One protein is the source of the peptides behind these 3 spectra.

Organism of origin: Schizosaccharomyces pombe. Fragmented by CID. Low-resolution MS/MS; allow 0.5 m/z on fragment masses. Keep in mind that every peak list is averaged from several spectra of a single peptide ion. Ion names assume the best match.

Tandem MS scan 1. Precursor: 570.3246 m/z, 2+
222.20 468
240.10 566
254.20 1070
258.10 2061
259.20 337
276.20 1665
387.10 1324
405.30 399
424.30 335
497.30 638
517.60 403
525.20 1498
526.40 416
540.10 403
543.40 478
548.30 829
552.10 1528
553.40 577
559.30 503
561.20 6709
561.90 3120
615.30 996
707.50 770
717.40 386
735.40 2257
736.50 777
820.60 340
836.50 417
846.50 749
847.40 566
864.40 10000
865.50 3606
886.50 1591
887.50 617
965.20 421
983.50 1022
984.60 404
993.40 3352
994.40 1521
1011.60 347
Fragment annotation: 276.20 is y2; 405.30 is y3; 615.30 is y5; 886.50 is y8; 983.50 is y9; 254.20 is b2; 424.30 is b4; 525.20 is b5; 735.40 is b7; 864.40 is b8; 993.40 is b9; 258.10 is y2-H2O; 387.10 is y3-H2O; 717.40 is b7-H2O; 846.50 is b8-H2O; 707.50 is a7; 836.50 is a8; 561.20 is prec-H2O++; 736.50 is b7 13C; 865.50 is b8 13C; 887.50 is y8 13C; 984.60 is y9 13C; 994.40 is b9 13C
Proposed sequence: RPGLTPIEEK
Probability: 99%

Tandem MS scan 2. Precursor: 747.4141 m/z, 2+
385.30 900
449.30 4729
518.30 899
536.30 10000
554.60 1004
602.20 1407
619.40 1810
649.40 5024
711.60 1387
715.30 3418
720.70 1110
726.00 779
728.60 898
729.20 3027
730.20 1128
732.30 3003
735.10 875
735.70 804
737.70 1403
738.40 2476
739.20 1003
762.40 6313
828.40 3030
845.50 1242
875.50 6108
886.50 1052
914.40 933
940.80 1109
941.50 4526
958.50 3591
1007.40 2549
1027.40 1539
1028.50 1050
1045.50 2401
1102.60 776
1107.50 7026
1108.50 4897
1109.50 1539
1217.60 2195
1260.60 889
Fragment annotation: 449.30 is y4; 536.30 is y5; 649.40 is y6; 762.40 is y7; 875.50 is y8; 1102.60 is y10; 1217.60 is y11; 619.40 is b5; 732.30 is b6; 845.50 is b7; 958.50 is b8; 1045.50 is b9; 1260.60 is b11; 518.30 is y5-H2O; 602.20 is b5-NH3; 715.30 is b6-NH3; 828.40 is b7-NH3; 941.50 is b8-NH3; 738.40 is prec-H2O++
Proposed sequence: LYDNLILLSSQSK
Probability: 99%

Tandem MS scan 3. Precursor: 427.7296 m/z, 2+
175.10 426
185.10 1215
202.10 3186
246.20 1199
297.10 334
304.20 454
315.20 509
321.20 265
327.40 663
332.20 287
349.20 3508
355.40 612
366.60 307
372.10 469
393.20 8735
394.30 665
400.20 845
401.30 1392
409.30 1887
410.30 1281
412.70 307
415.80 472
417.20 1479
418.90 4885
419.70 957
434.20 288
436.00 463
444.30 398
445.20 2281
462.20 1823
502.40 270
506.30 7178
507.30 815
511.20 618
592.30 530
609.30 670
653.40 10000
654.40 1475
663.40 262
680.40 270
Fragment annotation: 175.10 is y1; 246.20 is y2; 393.20 is y3; 506.30 is y4; 653.40 is y5; 202.10 is b2; 349.20 is b3; 462.20 is b4; 609.30 is b5; 680.40 is b6; 185.10 is b2-NH3; 332.20 is b3-NH3; 444.30 is b4-H2O; 445.20 is b4-NH3; 592.30 is b5-NH3; 663.40 is b6-NH3; 321.20 is a3; 434.20 is a4; 418.90 is prec-H2O++; 394.30 is y3 13C; 507.30 is y4 13C; 654.40 is y5 13C
Proposed sequence: SNFLFAR
Probability: 99%

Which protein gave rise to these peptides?
Dolichyl-diphosphooligosaccharide--protein glycosyltransferase subunit wbp1 (wbp1, O59866).

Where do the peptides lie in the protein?
LYDNLILLSSQSK (68-80), SNFLFAR (252-258), RPGLTPIEEK (370-379).

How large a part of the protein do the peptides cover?
30/437 residues (7%).